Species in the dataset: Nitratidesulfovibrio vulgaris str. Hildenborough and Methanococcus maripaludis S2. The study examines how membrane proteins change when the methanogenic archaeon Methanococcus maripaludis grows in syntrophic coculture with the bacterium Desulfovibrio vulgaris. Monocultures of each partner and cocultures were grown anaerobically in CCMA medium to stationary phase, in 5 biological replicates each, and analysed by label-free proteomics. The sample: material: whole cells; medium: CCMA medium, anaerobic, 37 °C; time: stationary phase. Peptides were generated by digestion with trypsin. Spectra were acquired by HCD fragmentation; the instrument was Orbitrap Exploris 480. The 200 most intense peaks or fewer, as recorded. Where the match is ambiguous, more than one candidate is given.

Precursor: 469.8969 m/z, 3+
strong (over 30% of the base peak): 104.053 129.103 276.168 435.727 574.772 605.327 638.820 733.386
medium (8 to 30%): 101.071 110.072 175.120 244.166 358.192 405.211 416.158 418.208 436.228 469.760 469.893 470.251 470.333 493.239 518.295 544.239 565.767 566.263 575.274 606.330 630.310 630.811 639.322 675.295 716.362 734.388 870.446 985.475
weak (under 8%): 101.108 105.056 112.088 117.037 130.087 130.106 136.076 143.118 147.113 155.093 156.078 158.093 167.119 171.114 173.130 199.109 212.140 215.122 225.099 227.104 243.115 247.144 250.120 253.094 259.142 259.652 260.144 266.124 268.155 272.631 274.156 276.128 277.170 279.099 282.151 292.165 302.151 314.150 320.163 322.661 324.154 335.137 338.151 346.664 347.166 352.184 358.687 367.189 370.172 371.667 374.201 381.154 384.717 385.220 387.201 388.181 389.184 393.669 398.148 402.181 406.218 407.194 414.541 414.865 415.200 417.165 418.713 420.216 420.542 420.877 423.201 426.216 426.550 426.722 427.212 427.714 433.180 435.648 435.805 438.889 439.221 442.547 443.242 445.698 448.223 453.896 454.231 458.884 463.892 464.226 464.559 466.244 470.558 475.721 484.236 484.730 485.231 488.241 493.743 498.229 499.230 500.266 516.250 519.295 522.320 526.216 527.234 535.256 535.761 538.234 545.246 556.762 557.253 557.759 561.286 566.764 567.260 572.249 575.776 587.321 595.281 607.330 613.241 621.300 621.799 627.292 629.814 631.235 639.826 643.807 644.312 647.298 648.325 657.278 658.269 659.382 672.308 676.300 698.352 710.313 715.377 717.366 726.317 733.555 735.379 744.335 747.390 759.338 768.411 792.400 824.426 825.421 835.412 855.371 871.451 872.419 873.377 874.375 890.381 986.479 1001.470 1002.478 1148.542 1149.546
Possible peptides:
  MKYDHQSIETR: 99%
Modifications: none | Elemental formula: C59H94N18O20S | Theoretical neutral mass: 1406.6612 Da | Backbone bonds with an ion: 10 of 10 | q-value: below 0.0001 | Protein match: Leucine--tRNA ligase (leuS, Q72CT7) | Location: 1-11 | Species: Nitratidesulfovibrio vulgaris | Residues the ladder does not order: none
Fragment matches:
101.071,imm Q
101.108,imm K
104.053,imm M
105.056,imm M M+1
110.072,imm H
112.088,imm R-NH3
136.076,imm Y
158.093,y1-NH3
175.120,y1
225.099,internal DH-CO
243.115,b2-NH3
253.094,internal DH
259.142,y2-NH3
259.652,y4(2+)
260.144,b2
266.124,internal HQ
276.168,y2
277.170,y2 M+1
279.099,internal YD
292.165,internal KY
338.151,b5(2+)
358.192,y6-H2O(2+)
358.687,y6-NH3(2+)
381.154,internal DHQ
387.201,y3-H2O
388.181,y3-NH3
389.184,y3-NH3 M+1
393.669,b6-NH3(2+)
402.181,b6(2+)
405.211,y3
406.218,y3 M+1
407.194,internal KYD
416.158,internal YDH
417.165,internal YDH M+1
426.216,y10(3+)
426.550,y10(3+) M+1
427.212,y7-NH3(2+)
427.714,y7-NH3(2+) M+1
435.727,y7(2+)
436.228,y7(2+) M+1
445.698,b7(2+)
463.892,precursor-H2O(3+)
466.244,internal HQSI
469.893,precursor(3+)
484.236,y8-H2O(2+)
484.730,y8-NH3(2+)
485.231,y8-NH3(2+) M+1
493.239,y8(2+)
493.743,y8(2+) M+1
518.295,y4
519.295,y4 M+1
538.234,b4
565.767,y9-H2O(2+)
566.263,y9-NH3(2+)
566.764,y9-NH3(2+) M+1
567.260,y9-NH3(2+) M+2
574.772,y9(2+)
575.274,y9(2+) M+1
575.776,y9(2+) M+2
587.321,y5-H2O
605.327,y5
606.330,y5 M+1
607.330,y5 M+2
629.814,y10-H2O(2+)
630.310,y10-NH3(2+)
630.811,y10-NH3(2+) M+1
638.820,y10(2+)
639.322,y10(2+) M+1
639.826,y10(2+) M+2
647.298,a5
657.278,b5-H2O
658.269,b5-NH3
675.295,b5
676.300,b5 M+1
715.377,y6-H2O
716.362,y6-NH3
717.366,y6-NH3 M+1
733.386,y6
734.388,y6 M+1
870.446,y7
871.451,y7 M+1
890.381,b7
985.475,y8
986.479,y8 M+1
1148.542,y9
1149.546,y9 M+1